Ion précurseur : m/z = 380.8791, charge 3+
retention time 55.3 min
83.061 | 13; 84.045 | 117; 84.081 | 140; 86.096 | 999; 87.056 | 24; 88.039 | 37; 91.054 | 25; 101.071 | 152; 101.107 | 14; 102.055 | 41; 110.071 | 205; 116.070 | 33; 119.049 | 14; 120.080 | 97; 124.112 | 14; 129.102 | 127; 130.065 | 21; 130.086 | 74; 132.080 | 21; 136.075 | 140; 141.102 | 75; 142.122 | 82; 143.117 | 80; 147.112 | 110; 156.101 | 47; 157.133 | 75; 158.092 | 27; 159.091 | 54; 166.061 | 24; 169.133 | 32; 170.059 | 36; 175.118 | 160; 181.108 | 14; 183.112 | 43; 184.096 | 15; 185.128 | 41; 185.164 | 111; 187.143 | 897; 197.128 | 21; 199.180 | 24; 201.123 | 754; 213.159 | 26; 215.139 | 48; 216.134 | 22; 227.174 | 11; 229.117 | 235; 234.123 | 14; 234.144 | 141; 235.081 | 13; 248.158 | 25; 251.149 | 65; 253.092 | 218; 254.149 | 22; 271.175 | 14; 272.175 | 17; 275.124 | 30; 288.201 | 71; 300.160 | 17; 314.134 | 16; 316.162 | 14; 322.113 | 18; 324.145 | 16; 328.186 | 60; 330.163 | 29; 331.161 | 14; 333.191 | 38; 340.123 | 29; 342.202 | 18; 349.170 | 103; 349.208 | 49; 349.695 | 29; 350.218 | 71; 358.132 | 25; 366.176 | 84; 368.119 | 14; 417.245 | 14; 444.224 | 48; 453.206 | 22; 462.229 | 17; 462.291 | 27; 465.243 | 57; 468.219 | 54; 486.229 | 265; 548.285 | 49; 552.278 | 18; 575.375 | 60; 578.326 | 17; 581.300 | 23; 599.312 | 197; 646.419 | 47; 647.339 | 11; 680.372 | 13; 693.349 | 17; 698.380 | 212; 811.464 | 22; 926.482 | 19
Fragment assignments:
y1: 147.112
y2: 234.144
y3: 349.170
y4: 486.229
y5: 599.312
y5(2+): 300.160
y6: 698.380
y6(2+): 349.695
y7: 811.464
y8: 926.482
b2: 215.139
b3: 330.163
y1-18: 129.102
y1-17: 130.086
y2-18: 216.134
y3-18: 331.161
y4-18: 468.219
y5-18: 581.300
y6-18: 680.372
b2-18: 197.128
a2: 187.143
internal IV-28: 185.164
internal ID-28: 201.123
internal IV: 213.159
internal ID: 229.117
internal IH: 251.149
internal HD: 253.092
internal HDS-18: 322.113
internal DIV: 328.186
internal HDS: 340.123
internal IDI: 342.202
internal VIH: 350.218
internal IHD: 366.176
internal IHDS: 453.206
internal VIHD: 465.243
immonium K-17: 84.081
immonium L/I: 86.096
immonium D: 88.039
immonium K: 101.107
immonium H: 110.071
Peptide candidates:
* TIDIVIHDSK, probability 0.99
Calculated monoisotopic mass: 1139.6186 Da
Error: -2.8 ppm
Share of listed intensity explained: 71%
Cleavages seen: 8 of 9
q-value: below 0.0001
Protein match: SLC8A (MEDL_51639, A0A8S3U1S0)
Species: Mytilus edulis

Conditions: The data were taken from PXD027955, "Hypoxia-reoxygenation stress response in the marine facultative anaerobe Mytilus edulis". Organism: Mytilus edulis. Experimental condition: material: digestive gland mitochondria; extract: phosphoprotein enrichment; treatment: normoxic control. Cleavage enzyme: trypsin. Recorded on Q Exactive.